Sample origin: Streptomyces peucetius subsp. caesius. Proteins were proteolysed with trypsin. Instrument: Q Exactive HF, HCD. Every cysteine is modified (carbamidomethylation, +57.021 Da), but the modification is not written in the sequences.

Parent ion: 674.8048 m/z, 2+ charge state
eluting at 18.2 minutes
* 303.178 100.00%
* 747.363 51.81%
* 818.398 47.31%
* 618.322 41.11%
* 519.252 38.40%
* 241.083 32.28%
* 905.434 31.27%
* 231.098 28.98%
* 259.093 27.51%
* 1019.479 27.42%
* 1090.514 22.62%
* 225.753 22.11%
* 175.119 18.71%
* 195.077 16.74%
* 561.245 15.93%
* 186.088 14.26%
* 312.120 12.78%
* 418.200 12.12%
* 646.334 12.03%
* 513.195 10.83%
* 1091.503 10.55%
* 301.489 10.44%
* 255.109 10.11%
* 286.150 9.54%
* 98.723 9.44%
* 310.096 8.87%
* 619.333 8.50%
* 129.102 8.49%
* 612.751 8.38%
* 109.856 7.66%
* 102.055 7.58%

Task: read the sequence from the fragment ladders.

The neutral mass is 1347.595 Da for the 2+ precursor at m/z 674.8048.

The y series is read from the C-terminus and starts from water plus a proton (19.018):
y1 175.119: +156.101 = R
y2 303.178: +128.059 = Q
y3 418.200: +115.022 = D
y4 519.252: +101.052 = T
y5 618.322: +99.070 = V
y6 747.363: +129.041 = E
y7 818.398: +71.035 = A
y8 905.434: +87.036 = S
y9 1019.479: +114.045 = N
y10 1090.514: +71.035 = A
Remainder from the last y ion to MH+: 258.09 = perhaps E + E

The steps fix [gap 258.09]ANSAEVTDQR, where a mass stands for residues that they leave open.

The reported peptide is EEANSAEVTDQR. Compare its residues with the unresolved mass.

258.09 = EE (calculated 258.085)
Total: 1347.590 Da calculated, 1347.595 Da from the precursor.

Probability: 99%
Interpreted peaks:
y1: 175.12
y2: 303.18
y3: 418.20
y4: 519.25
y5: 618.32
y6: 747.36
y7: 818.40
y8: 905.43
y9: 1019.48
y10: 1090.51
b2: 259.09
y2-NH3: 286.15
b2-H2O: 241.08
b3-H2O: 312.12
b5-H2O: 513.20
a1: 102.06
a2: 231.10
int. AN: 186.09